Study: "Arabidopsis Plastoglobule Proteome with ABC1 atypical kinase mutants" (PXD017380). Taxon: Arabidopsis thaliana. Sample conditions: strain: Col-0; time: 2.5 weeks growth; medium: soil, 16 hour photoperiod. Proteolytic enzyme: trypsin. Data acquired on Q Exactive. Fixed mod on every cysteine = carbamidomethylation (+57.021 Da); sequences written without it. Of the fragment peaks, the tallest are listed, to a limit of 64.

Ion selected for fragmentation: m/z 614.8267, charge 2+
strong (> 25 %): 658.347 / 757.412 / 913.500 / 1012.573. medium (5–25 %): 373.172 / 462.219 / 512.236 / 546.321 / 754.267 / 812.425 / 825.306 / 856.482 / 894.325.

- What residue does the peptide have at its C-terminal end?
  It is lysine (K).

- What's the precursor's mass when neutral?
  From (m/z − 1.00728) × 2 we get 1227.639 Da.

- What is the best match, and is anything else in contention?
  {"SEVGVVPVDEAK": 0.99}

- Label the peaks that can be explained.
  373.172 b4; 462.219 y4; 512.236 int(PVDEA); 658.347 y6; 757.412 y7; 856.482 y8; 913.500 y9; 1012.573 y10

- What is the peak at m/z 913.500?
  Peak at m/z 913.500, assigned y9: the last 9 residues (GVVPVDEAK), charge 1+.